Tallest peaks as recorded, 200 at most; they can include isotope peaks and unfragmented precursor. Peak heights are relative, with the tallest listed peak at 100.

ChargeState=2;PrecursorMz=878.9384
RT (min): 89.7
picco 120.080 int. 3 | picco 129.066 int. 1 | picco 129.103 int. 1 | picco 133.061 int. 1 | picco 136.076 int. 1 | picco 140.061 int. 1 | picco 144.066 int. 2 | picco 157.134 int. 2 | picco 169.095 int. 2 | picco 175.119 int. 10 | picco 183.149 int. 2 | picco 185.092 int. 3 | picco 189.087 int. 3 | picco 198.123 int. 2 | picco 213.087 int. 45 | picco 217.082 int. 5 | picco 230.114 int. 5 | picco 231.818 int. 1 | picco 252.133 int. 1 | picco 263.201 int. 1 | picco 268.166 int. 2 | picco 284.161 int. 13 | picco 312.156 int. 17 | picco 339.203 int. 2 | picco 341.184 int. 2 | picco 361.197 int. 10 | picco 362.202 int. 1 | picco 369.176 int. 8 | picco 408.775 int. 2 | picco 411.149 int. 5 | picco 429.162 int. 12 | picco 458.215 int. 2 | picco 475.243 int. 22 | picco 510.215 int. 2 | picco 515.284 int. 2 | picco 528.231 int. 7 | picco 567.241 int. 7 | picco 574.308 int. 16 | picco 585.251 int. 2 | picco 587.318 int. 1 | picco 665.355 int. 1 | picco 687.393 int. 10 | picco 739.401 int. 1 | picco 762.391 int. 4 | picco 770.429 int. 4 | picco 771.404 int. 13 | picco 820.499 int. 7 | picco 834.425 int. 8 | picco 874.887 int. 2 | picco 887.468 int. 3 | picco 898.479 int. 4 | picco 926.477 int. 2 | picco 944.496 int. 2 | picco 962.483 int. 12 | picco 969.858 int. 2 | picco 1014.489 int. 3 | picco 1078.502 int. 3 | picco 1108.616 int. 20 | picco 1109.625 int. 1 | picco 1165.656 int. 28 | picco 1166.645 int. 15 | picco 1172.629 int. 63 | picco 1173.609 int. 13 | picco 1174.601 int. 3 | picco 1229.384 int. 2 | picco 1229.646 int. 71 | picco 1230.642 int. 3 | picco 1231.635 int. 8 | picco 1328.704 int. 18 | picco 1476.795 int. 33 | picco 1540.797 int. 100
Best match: DTPDVGPLQM[Oxidation]LVNWR 0.99
PTMs: oxidation on M10; Theoretical neutral mass: 1755.8614 Da; Error: +0.5 ppm; Explained intensity: 74%; Observed mass: 1755.862 Da
Peak annotations:
1540.797 y13
1229.646 y10
1172.629 y9
213.087 int PD
1476.795 y13-CH4SO
475.243 y3
1328.704 y11
312.156 int PDV
574.308 y4
962.483 y7
429.162 b4
361.197 y2
687.393 y5
175.119 y1
834.425 y6
369.176 int PDVG
528.231 b5
567.241 b6-H2O
411.149 b4-H2O
217.082 b2
762.391 y13-NH3++
770.429 y6-CH4SO
185.092 int PD-CO
1230.642 y10 isotope
189.087 a2
585.251 b6
510.215 b5-H2O
268.166 int GPL
458.215 y3-NH3
339.203 int PLQ
362.202 y2 isotope

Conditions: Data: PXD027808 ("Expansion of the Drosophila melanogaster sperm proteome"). Sample: Drosophila melanogaster. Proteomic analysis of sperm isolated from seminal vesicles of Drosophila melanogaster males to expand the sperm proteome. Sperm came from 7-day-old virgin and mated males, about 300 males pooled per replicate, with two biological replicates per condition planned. The sample: strain: w1118; material: sperm from seminal vesicles; time: 7 days old; medium: cornmeal medium. Cleaved with trypsin. The data come from Q Exactive.